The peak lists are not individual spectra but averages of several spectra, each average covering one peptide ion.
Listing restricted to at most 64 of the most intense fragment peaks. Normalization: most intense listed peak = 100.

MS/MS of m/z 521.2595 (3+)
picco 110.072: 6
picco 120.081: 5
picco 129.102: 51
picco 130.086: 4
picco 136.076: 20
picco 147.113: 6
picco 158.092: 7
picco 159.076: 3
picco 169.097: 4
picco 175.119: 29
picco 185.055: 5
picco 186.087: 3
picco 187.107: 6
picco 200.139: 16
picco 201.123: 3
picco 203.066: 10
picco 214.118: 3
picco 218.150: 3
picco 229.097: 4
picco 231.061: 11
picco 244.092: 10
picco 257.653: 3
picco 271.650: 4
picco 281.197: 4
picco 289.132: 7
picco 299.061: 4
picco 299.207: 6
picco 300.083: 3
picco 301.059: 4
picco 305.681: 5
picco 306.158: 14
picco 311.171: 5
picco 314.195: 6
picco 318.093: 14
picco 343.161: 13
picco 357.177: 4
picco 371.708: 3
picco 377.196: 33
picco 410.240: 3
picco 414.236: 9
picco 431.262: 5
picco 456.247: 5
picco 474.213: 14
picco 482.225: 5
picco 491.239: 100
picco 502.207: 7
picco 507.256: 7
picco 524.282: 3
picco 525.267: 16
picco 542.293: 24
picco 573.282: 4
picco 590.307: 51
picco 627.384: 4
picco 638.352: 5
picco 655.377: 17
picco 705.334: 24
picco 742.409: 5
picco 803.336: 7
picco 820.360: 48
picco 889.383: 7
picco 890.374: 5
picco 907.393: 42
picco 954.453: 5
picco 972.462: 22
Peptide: AKVDQLSN(+0.98)DVNAMR
Confidence: 0.98
Mods: deamidation on N8
Explained intensity: 79%
Bonds covered: 12 of 13
Protein: Major outer membrane lipoprotein Lpp (lpp, P69776)
Stretches of unproven order: A1-K2
Peak labels:
y(1)-NH3 158.092
y(1) 175.119
internal SN(+0.98)-H2O 185.055
internal NA 186.087
b(2) 200.139
internal LS 201.123
internal SN(+0.98) 203.066
internal VN 214.118
internal N(+0.98)D 231.061
internal DQ 244.092
b(5)(2+) 271.650
b(3)-H2O 281.197
y(2)-NH3 289.132
b(3) 299.207
internal SN(+0.98)D-H2O 300.083
y(2) 306.158
internal SN(+0.98)D 318.093
internal VDQ 343.161
internal DQL 357.177
b(7)(2+) 371.708
y(3) 377.196
b(4) 414.236
internal VDQL 456.247
y(4)-NH3 474.213
y(4) 491.239
b(5)-H2O 524.282
b(5)-NH3 525.267
b(5) 542.293
y(5)-NH3 573.282
y(5) 590.307
a(6) 627.384
b(6)-NH3 638.352
b(6) 655.377
y(6) 705.334
b(7) 742.409
y(7)-NH3 803.336
y(7) 820.360
y(8)-H2O 889.383
y(8)-NH3 890.374
y(8) 907.393
b(9)-H2O 954.453
b(9) 972.462

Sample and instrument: In terms of species, the sample is from Escherichia coli. The technique used to fragment the peptides was HCD.